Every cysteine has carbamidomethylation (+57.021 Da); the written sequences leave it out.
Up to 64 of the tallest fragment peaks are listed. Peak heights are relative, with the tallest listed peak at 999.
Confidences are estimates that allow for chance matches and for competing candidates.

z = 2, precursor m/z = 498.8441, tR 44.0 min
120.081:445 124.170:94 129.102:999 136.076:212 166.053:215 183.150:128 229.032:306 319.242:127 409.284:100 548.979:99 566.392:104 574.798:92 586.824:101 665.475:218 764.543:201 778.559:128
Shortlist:
1. KKPIVVVLT (prob. 90%)
Molecular formula: C48H89N11O11
Calculated mass: 995.6743 Da
Bond coverage: 3 of 8
Organism: Homo sapiens
Neutral mass: 995.674 Da
Fragment ions:
m/z 566.392: b5
m/z 665.475: b6
m/z 764.543: b7

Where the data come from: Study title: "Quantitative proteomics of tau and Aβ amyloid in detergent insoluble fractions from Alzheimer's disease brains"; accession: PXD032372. Source species: Homo sapiens. Recorded for this sample: material: frontal cortex; clinical group: Alzheimer's disease. Protease for the digest: Lys-N. Instrument: Orbitrap Eclipse, HCD.